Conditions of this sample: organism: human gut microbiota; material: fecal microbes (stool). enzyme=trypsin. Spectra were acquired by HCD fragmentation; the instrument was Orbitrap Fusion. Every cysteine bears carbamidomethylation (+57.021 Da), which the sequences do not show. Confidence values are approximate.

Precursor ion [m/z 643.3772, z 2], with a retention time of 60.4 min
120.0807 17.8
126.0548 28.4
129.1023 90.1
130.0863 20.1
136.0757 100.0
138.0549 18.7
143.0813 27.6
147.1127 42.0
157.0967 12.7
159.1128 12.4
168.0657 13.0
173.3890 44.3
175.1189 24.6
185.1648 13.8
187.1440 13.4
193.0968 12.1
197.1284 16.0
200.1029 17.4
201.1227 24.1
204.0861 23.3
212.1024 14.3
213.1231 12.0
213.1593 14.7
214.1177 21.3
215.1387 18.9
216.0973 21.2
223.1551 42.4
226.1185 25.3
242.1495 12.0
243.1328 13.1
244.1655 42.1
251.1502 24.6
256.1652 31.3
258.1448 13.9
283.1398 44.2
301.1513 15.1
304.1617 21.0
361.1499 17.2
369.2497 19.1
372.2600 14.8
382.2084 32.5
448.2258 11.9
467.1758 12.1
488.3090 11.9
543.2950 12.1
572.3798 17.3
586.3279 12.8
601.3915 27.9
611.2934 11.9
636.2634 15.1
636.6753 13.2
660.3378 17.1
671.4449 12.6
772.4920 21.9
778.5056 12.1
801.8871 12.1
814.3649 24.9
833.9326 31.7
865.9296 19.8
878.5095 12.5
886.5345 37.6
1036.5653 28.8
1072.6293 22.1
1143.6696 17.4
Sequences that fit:
- (+43.01)-VASVNTVTVKPK | 90%
Molecular formula: C56H100N16O18; Calculated monoisotopic mass: 1284.7402 Da; Error: -0.2 ppm; Explained intensity: 34%; Bonds covered: 10 of 11; Order not fixed by the main ion series: T8-V9
Peak annotations:
120.0807 17.8 ?
126.0548 28.4 ?
129.1023 90.1 y(1)-H2O
130.0863 20.1 y(1)-NH3
136.0757 100.0 ?
138.0549 18.7 ?
143.0813 27.6 b(1)
147.1127 42.0 y(1)
157.0967 12.7 ?
159.1128 12.4 ?
168.0657 13.0 ?
173.3890 44.3 ?
175.1189 24.6 ?
185.1648 13.8 ?
187.1440 13.4 ?
193.0968 12.1 ?
197.1284 16.0 ?
200.1029 17.4 ?
201.1227 24.1 ?
204.0861 23.3 ?
212.1024 14.3 ?
213.1231 12.0 ?
213.1593 14.7 ?
214.1177 21.3 b(2)
215.1387 18.9 ?
216.0973 21.2 ?
223.1551 42.4 ?
226.1185 25.3 ?
242.1495 12.0 ?
243.1328 13.1 ?
244.1655 42.1 y(2)
251.1502 24.6 ?
256.1652 31.3 ?
258.1448 13.9 internal ASV
283.1398 44.2 b(3)-H2O
301.1513 15.1 b(3)
304.1617 21.0 ?
361.1499 17.2 ?
369.2497 19.1 ?
372.2600 14.8 y(3)
382.2084 32.5 b(4)-H2O
448.2258 11.9 ?
467.1758 12.1 ?
488.3090 11.9 ?
543.2950 12.1 ?
572.3798 17.3 y(5)
586.3279 12.8 ?
601.3915 27.9 ?
611.2934 11.9 ?
636.2634 15.1 ?
636.6753 13.2 ?
660.3378 17.1 ?
671.4449 12.6 y(6)
772.4920 21.9 y(7)
778.5056 12.1 ?
801.8871 12.1 ?
814.3649 24.9 ?
833.9326 31.7 ?
865.9296 19.8 ?
878.5095 12.5 ?
886.5345 37.6 y(8)
1036.5653 28.8 ?
1072.6293 22.1 y(10)
1143.6696 17.4 y(11)